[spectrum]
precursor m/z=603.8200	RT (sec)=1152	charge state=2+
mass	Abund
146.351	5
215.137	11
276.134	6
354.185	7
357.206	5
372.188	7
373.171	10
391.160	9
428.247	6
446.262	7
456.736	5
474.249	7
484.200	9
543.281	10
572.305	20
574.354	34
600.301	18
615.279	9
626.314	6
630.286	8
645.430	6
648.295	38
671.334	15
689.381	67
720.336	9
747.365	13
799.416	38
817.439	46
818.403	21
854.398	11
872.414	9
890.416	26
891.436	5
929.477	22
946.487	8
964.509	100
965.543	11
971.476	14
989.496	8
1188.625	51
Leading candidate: EIFQDKEVAK
Assignment confidence: 99%
Molecular formula: C54H87N13O18
Error: -3.1 ppm
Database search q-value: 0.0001
Order not fixed by the main ion series: E1-I2, A9-K10
Annotated peaks:
y4: 446.262
y5: 574.354
y6: 689.381
y7: 817.439
y8: 964.509
b7: 890.416
b8: 989.496
y4-H2O: 428.247
y8-H2O: 946.487
y8-NH3²⁺: 474.249
b3-H2O: 372.188
b5-H2O: 615.279
b7-H2O: 872.414
b8-H2O: 971.476
a2: 215.137
int. FQ: 276.134
int. DKE: 373.171
int. FQD: 391.160

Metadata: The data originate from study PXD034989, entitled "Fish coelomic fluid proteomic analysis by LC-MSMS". Proteins were cut into peptides with trypsin. Spectra were acquired on timsTOF Pro.